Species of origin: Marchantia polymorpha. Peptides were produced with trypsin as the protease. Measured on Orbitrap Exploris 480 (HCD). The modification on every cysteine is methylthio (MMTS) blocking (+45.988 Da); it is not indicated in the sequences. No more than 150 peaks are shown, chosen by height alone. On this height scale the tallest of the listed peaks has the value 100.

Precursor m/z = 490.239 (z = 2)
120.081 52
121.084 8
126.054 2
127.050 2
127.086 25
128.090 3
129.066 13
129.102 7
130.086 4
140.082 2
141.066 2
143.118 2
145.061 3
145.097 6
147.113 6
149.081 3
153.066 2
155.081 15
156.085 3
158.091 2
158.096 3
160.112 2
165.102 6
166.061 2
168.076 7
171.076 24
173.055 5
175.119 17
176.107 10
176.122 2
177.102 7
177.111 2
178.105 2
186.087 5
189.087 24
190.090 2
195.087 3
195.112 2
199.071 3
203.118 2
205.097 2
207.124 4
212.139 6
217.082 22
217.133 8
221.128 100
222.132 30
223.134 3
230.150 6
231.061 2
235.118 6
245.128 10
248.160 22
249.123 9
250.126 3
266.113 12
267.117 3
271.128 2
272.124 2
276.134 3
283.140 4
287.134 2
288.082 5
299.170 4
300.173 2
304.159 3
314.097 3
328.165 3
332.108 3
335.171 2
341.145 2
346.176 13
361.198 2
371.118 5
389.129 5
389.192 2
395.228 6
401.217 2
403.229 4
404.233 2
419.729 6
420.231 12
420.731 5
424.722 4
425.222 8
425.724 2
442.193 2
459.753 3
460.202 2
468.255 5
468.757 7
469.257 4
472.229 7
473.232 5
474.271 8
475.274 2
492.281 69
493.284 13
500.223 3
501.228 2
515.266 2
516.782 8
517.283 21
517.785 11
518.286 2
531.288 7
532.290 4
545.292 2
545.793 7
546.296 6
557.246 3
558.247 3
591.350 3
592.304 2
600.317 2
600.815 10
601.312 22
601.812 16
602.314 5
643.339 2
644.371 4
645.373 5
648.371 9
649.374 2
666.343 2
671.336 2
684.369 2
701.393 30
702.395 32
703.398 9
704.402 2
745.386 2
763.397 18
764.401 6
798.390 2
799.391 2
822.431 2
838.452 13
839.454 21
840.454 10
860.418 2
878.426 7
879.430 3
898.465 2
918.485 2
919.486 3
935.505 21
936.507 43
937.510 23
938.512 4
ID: TDDGVPFTK, almost certain
Mods: none | Formula: C43H66N10O16 | Cleavages seen: 8 of 8 | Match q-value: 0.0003 | Protein match: Fructose-bisphosphate aldolase (AXG93_4324s1250, A0A176VZW8) | Precursor neutral mass: 978.463 Da | Residues the ladder does not order: none
Annotation: 120.081 [Imm-F], 121.084 [Imm-F isotope], 129.102 [y1-H2O], 130.086 [y1-NH3], 147.113 [y1], 189.087 [a2], 190.090 [a2 isotope], 199.071 [b2-H2O], 217.082 [b2], 230.150 [y2-H2O], 248.160 [y2], 272.124 [int(DGV)], 288.082 [int(DDG)], 314.097 [b3-H2O], 328.165 [int(PFT-H2O)], 332.108 [b3], 346.176 [int(PFT)], 371.118 [b4-H2O], 389.129 [b4], 395.228 [y3], 401.217 [int(GVPF)], 474.271 [y4-H2O], 475.274 [y4-H2O isotope], 492.281 [y4], 493.284 [y4 isotope], 591.350 [y5], 648.371 [y6], 649.374 [y6 isotope], 745.386 [y7-H2O], 763.397 [y7], 764.401 [y7 isotope], 860.418 [y8-H2O], 878.426 [y8], 879.430 [y8 isotope]
Likely co-fragmented peptide: TFQGPPHGIQVER, charge 3, m/z 489.25; its peaks: 175.119 [y1], 249.123 [b2], 304.159 [y2], 403.229 [y3], 531.288 [y4], 644.371 [y5], 701.393 [y6], 838.452 [y7], 935.505 [y8]